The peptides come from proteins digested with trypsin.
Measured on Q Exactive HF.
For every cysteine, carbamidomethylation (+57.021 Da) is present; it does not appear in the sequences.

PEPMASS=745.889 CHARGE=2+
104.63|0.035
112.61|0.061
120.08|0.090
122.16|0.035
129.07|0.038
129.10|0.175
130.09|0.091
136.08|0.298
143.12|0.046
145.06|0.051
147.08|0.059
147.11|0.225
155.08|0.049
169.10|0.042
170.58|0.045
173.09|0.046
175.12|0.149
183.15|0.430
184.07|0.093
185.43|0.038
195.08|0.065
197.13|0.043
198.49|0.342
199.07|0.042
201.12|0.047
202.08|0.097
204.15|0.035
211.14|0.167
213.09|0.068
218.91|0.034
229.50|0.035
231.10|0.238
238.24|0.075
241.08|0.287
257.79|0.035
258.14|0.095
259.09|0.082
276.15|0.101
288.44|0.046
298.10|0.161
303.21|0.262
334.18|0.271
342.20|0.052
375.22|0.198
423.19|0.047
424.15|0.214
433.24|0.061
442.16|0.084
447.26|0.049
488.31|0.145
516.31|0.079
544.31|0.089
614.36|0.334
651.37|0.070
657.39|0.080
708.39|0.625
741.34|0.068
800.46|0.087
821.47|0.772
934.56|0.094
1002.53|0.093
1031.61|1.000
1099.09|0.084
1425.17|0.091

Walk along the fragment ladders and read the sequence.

The precursor has m/z 745.889 and charge 2+, which gives a neutral mass of 1489.763 Da.

From the C-terminus, the y series, with water plus one proton (19.018) as its origin:
y1 147.11: +128.09 = K
y2 276.15: +129.04 = E
y3 375.22: +99.07 = V
y4 488.31: +113.09 = L/I
y5 651.37: +163.06 = Y
y6 708.39: +57.02 = G
y7 821.47: +113.08 = L/I
y8 934.56: +113.09 = L/I
y9 1031.61: +97.05 = P
From the final y ion to the full peptide (MH+): 459.16 = an unresolved gap

So far the sequence reads <459.16>PLLGYLVEK, with masses in place of the unread parts. L stands for leucine or isoleucine, which have the same mass.

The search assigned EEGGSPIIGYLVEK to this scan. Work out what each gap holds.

Gap 459.16 -> EEGGS (459.160)
Whole peptide: calculated 1489.766 Da, measured 1489.763.

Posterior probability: 99%
Peak annotations: 147.11 [y1]; 276.15 [y2]; 375.22 [y3]; 488.31 [y4]; 651.37 [y5]; 708.39 [y6]; 821.47 [y7]; 934.56 [y8]; 1031.61 [y9]; 516.31 [y9 2+]; 259.09 [b2]; 129.10 [y1-H2O]; 130.09 [y1-NH3]; 258.14 [y2-H2O]; 241.08 [b2-H2O]; 298.10 [b3-H2O]; 442.16 [b5-H2O]; 231.10 [a2]; 145.06 [int. GS]; 183.15 [int. PI-CO]; 184.07 [int. GGS-H2O]; 202.08 [int. GGS]; 211.14 [int. PI]; 334.18 [int. IGY]; 342.20 [int. LVE]; 433.24 [int. GYLV]; 447.26 [int. IIGY]; 544.31 [int. PIIGY]; 657.39 [int. PIIGYL]; 136.08 [immonium Y]